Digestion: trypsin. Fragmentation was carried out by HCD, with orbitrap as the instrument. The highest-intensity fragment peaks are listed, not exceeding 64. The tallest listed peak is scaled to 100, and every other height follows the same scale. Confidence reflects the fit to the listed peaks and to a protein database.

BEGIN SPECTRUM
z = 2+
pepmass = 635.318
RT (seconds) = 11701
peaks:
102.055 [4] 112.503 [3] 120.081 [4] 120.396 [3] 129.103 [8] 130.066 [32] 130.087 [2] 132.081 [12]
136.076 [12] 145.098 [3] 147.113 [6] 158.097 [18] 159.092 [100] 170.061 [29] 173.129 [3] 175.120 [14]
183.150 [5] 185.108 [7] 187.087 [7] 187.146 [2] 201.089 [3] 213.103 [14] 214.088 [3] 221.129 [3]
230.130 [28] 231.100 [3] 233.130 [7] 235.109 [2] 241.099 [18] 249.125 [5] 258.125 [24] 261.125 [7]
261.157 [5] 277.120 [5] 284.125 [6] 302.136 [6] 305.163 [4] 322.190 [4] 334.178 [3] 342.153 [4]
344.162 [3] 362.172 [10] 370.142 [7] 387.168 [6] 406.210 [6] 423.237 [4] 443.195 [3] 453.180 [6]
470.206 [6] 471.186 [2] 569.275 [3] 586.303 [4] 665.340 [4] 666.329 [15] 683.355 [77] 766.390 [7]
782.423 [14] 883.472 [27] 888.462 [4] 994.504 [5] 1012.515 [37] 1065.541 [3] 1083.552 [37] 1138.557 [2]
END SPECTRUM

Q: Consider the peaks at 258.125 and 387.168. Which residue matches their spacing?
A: The step is 129.043; glutamate (E) has residue mass 129.043 and matches it.

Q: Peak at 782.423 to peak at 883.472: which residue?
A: Gap 101.049: threonine (T), residue mass 101.048.

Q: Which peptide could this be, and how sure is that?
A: WAETVPYTFR
Reliability: very high
Could also be: none

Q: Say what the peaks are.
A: 175.120 is y1 +R; 322.190 is y2 +F; 423.237 is y3 +T; 586.303 is y4 +Y; 683.355 is y5 +P; 782.423 is y6 +V; 883.472 is y7 +T; 1012.515 is y8 +E; 1083.552 is y9 +A; 258.125 is b2 +WA; 387.168 is b3 +E; 305.163 is y2-NH3; 406.210 is y3-NH3; 665.340 is y5-H2O; 994.504 is y8-H2O; 1065.541 is y9-H2O; 470.206 is b4-H2O; 569.275 is b5-H2O; 666.329 is b6-H2O; 230.130 is a2; 201.089 is AE internal; 221.129 is TF-CO internal; 231.100 is ET internal; 233.130 is PY-CO internal; 249.125 is TF internal; 261.125 is PY internal; 284.125 is AET-H2O internal; 302.136 is AET internal; 344.162 is PYT-H2O internal; 362.172 is PYT internal; 102.055 is imm(E); 120.081 is imm(F); 136.076 is imm(Y); 159.092 is imm(W)

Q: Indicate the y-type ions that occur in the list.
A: y1, y2, y3, y4, y5, y6, y7, y8 and y9.